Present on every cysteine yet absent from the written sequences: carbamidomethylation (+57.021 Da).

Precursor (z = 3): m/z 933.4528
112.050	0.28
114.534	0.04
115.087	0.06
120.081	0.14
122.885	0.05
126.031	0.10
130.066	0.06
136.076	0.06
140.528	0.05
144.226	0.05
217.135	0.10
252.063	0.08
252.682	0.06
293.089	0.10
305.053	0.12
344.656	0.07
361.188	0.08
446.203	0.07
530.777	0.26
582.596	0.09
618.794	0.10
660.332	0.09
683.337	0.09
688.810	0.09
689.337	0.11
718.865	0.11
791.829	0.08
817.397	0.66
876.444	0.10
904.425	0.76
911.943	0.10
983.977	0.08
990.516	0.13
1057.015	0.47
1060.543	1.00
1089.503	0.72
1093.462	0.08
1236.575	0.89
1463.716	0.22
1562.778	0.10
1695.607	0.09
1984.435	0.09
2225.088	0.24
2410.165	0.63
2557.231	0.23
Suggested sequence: SGPFGQIFRPDNFVFGQSGAGNNWAK
Confidence in the match: 0.90
Alternative assignments: none
Mods: none
Calculated monoisotopic mass: 2797.3361 Da
Precursor error: +0.2 ppm
Explained intensity: 55%
Bonds covered: 11 of 25
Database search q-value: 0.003
Order not fixed by the main ion series: S1-P3, I7-R9, P10-F13, G16-Q17, G19-A20, G21-K26
Ions assigned: 120.081 is immonium F, 361.188 is internal NFV, 446.203 is b5, 618.794 is y12++, 689.337 is y6, 817.397 is y8, 904.425 is y9, 990.516 is b9, 1089.503 is y11, 1236.575 is y12, 1463.716 is b13, 1562.778 is b14, 2225.088 is y20, 2410.165 is y22, 2557.231 is y23

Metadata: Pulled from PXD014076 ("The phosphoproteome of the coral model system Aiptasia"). Source organism: Exaiptasia diaphana. The proteins had been digested by trypsin. Peaks come from MaxQuant's processed lists, in which most multiply charged fragments are given as 1+.